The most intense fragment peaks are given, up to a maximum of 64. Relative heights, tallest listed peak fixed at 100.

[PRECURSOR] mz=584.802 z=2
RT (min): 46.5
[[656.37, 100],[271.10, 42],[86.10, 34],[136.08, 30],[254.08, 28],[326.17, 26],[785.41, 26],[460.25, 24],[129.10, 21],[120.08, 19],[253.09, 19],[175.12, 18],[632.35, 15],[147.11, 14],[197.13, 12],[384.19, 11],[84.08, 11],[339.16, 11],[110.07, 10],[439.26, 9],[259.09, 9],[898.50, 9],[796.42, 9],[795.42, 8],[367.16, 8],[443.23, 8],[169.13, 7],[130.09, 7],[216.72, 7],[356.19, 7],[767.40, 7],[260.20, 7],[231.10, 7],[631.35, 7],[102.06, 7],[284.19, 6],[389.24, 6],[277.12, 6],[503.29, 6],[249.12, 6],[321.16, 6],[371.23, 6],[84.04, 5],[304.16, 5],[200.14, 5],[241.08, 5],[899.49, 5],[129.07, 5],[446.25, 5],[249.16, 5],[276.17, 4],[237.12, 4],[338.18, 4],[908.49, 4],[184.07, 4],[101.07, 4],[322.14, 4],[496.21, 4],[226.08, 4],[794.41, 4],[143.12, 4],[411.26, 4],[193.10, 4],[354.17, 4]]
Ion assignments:
84.04 Imm-E-H2O
86.10 Imm-L/I
102.06 Imm-E
129.07 a1
169.13 int(PV-CO)
175.12 y1
197.13 int(PV)
253.09 b2-H2O
254.08 b2-NH3
271.10 b2
276.17 y2
326.17 int(EPV)
356.19 a3
367.16 b3-NH3
384.19 b3
439.26 int(LEPV)
443.23 y4-NH3
460.25 y4
496.21 b4-NH3
656.37 y6
767.40 y7-H2O
785.41 y7
898.50 y8
Leading candidate: (ac)-NNLEPVPSTR
Probability correct: 0.55

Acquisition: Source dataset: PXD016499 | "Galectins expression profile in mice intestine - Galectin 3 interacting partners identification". Species sampled: Mus musculus. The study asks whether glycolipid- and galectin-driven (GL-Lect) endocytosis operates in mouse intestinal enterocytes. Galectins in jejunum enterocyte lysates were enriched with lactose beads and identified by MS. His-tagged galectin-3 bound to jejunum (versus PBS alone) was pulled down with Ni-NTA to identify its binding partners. Sample conditions: strain: C57BL/6; material: jejunum enterocytes. Proteolytic enzyme: trypsin. Which fragmentation method? HCD.